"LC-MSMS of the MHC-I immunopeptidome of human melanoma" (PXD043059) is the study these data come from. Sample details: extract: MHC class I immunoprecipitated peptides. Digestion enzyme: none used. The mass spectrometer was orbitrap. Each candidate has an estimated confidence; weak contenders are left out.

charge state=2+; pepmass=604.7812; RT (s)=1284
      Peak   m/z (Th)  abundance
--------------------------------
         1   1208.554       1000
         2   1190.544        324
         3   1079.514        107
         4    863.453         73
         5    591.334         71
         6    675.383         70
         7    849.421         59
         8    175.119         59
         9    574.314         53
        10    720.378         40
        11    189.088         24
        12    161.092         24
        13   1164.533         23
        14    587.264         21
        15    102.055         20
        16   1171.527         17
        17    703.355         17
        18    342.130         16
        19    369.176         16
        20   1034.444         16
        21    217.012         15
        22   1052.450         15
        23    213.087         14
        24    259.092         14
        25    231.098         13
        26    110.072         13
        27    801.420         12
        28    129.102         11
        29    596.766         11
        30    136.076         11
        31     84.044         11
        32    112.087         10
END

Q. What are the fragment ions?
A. y1 +R = 175.119; y4 +PYR = 591.334; y5 +E = 720.378; y6 +E = 849.421; y8 +TE = 1079.514; b2 +ET = 231.098; b8 = 1034.444; y4-NH3 = 574.314; y5-NH3 = 703.355; b2-H2O = 213.087; b3-H2O = 342.130; a1 = 102.055; p = 1208.554; imm(E-H2O) = 84.044; imm(R-NH3) = 112.087; imm(Y) = 136.076

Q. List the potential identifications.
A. ETEEEPYRR, probability 0.99

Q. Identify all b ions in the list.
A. b2 and b8.

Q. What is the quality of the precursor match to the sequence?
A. Taking 604.7807 as the calculated m/z, the error equals +0.8 ppm.